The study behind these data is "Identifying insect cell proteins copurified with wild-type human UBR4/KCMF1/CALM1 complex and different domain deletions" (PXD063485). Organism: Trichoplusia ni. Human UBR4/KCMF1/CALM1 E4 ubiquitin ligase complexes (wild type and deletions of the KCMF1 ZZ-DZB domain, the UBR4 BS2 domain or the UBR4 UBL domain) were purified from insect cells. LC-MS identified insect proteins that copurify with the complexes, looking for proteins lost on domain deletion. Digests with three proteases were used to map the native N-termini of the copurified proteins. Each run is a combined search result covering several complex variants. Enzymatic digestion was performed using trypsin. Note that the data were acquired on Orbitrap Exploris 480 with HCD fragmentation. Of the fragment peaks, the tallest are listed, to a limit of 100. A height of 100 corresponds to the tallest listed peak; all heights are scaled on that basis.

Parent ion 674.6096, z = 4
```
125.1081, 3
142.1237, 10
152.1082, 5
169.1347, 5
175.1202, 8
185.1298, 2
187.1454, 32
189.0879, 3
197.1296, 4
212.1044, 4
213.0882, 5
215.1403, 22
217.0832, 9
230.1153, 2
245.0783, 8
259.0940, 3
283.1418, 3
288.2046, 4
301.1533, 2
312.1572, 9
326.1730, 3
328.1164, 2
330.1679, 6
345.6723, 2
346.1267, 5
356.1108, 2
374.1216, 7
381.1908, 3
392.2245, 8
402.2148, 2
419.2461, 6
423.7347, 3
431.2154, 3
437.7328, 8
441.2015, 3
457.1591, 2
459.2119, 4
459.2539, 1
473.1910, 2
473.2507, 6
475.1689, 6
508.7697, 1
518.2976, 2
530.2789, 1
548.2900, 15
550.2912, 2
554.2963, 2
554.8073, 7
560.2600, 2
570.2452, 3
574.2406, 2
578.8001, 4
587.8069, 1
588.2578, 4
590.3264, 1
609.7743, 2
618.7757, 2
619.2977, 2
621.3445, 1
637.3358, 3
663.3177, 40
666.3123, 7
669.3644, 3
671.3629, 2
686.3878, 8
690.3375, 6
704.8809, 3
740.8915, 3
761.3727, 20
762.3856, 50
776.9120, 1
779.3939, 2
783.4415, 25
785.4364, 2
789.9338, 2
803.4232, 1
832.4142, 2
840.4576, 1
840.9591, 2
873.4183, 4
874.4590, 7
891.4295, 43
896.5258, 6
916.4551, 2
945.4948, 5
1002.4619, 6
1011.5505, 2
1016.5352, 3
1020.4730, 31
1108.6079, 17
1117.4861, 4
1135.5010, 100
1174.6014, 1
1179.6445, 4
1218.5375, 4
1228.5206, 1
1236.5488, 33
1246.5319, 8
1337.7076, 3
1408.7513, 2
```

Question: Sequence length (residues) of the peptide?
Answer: 31 amino acid residues.

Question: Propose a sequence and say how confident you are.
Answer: AAGAHGPGAALAATGIAGTAPDLPPAGEGKK
Match confidence: confident, 99%

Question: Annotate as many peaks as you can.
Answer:
- 518.2976: y5
- 686.3878: y7 +PA
- 783.4415: y8 +P
- 392.2245: y8(2+)
- 896.5258: y9 +L
- 1011.5505: y10 +D
- 1108.6079: y11 +P
- 554.8073: y11(2+)
- 1179.6445: y12 +A
- 590.3264: y12(2+)
- 1337.7076: y14 +GT
- 669.3644: y14(2+)
- 1408.7513: y15 +A
- 704.8809: y15(2+)
- 789.9338: y17(2+) +GI
- 840.4576: y18(2+) +T
- 619.2977: b8
- 690.3375: b9 +A
- 345.6723: b9(2+)
- 761.3727: b10 +A
- 381.1908: b10(2+)
- 874.4590: b11 +L
- 437.7328: b11(2+)
- 945.4948: b12 +A
- 473.2507: b12(2+)
- 1016.5352: b13 +A
- 508.7697: b13(2+)
- 1174.6014: b15 +TG
- 587.8069: b15(2+)
- 550.2912: b14-18(2+)
- 578.8001: b15-18(2+)
- 212.1044: int(GPG)
- 230.1153: int(ATG)
- 283.1418: int(GPGA)
- 301.1533: int(AATG)
- 326.1730: int(PDL)
- 840.9591: y18(2+) M+1

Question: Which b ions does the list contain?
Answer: b8, b9, b10, b11, b12, b13 and b15.